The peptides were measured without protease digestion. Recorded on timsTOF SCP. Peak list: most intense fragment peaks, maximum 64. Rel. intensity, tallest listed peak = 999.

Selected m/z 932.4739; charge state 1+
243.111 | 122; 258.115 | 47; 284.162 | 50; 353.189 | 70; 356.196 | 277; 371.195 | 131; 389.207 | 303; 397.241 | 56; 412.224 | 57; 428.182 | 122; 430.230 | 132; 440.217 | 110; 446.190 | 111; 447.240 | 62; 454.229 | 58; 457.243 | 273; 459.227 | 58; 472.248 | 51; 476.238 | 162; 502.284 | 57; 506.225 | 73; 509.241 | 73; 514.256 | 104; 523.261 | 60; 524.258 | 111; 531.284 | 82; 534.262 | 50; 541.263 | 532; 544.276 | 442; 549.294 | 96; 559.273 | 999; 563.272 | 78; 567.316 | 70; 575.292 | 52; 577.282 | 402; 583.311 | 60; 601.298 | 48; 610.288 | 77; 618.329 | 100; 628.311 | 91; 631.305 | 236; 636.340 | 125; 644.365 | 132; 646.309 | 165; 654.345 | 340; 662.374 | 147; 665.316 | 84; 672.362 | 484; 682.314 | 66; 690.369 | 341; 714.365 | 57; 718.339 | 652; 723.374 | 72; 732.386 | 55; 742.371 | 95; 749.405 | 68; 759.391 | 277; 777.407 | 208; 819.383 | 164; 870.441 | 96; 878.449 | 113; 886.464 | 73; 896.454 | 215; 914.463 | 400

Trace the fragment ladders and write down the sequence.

The precursor sits at m/z 932.4739 with charge 1+, so the neutral mass is 931.467 Da.

y ions, from the C-terminus, starting at water plus a proton (19.018):
y2 243.111: +224.093 = maybe H + S; order not shown
y3 356.196: +113.085 = L/I
y4 457.243: +101.047 = T
y5 544.276: +87.033 = S
y6 631.305: +87.029 = S
y7 718.339: +87.034 = S
y8 819.383: +101.044 = T
From the last y ion to the intact peptide (MH+): 113.09 = L/I

b ions read from the N-terminal end; the starting point is a proton (1.007):
b? 389.207: +388.200 = a gap, left open
b? 476.238: +87.031 = S
b? 577.282: +101.044 = T
b? 690.369: +113.087 = L/I
b? 777.407: +87.038 = S
Whole peptide (MH+, less water) minus the last b ion: 137.06 = H

The peptide matched here is ITSSSTISH; its mass is calculated as 931.461 Da. Note that the steps do not separate L from I.

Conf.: very high
Explained peaks: y2 (243.111); y3 (356.196); y4 (457.243); y5 (544.276); y6 (631.305); y7 (718.339); y8 (819.383); b4 (389.207); b5 (476.238); b6 (577.282); b7 (690.369); b8 (777.407); b4-H2O (371.195); b6-H2O (559.273); b7-H2O (672.362); b8-H2O (759.391); a6 (549.294); a7 (662.374); a8 (749.405); p-H2O (914.463)